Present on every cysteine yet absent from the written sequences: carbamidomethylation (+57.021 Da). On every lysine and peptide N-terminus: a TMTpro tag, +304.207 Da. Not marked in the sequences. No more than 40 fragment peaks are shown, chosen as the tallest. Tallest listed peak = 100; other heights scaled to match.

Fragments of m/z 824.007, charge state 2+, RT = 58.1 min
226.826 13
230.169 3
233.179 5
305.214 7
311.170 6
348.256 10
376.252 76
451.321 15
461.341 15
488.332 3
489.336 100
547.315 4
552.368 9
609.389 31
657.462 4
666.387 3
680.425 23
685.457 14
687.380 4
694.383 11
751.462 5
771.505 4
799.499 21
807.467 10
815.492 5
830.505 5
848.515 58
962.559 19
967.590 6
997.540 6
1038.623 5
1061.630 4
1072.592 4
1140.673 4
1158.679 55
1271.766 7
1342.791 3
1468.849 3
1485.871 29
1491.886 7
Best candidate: AIPVNPAAGTK 0.99
Modifications: only the fixed ones | Formula: C62[13C]14H129N15[15N]4O20 | Share of listed intensity explained: 82% | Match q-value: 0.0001 | Protein match: Bdellovibrio beta-sandwich domain-containing protein (Bd1859, Q6MLZ4) | Residues: 499-509 | Observed mass: 1645.999 Da
Labelled peaks:
226.826 13 unassigned
230.169 3 unassigned
233.179 5 unassigned
305.214 7 cleaved tag
311.170 6 PVN internal
348.256 10 a1
376.252 76 b1
451.321 15 y1
461.341 15 a2
488.332 3 unassigned
489.336 100 b2
547.315 4 unassigned
552.368 9 y2
609.389 31 y3
657.462 4 a4
666.387 3 unassigned
680.425 23 y4
685.457 14 b4
687.380 4 unassigned
694.383 11 unassigned
751.462 5 y5
771.505 4 a5
799.499 21 b5
807.467 10 unassigned
815.492 5 prec-NH3(2+)
830.505 5 y6-H2O
848.515 58 y6
962.559 19 y7
967.590 6 b7
997.540 6 unassigned
1038.623 5 b8
1061.630 4 y8
1072.592 4 unassigned
1140.673 4 y9-H2O
1158.679 55 y9
1271.766 7 y10
1342.791 3 unassigned
1468.849 3 unassigned
1485.871 29 unassigned
1491.886 7 unassigned

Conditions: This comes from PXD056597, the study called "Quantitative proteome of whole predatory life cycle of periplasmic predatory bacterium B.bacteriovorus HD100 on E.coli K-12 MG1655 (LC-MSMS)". The sample under study is from Bdellovibrio bacteriovorus HD100. Sample details: strain: HD100 and K-12 MG1655; material: cell pellet; genotype: wild type; medium: Ca/HEPES buffer. The protease here was trypsin. What were the spectra measured on? Orbitrap Fusion Lumos.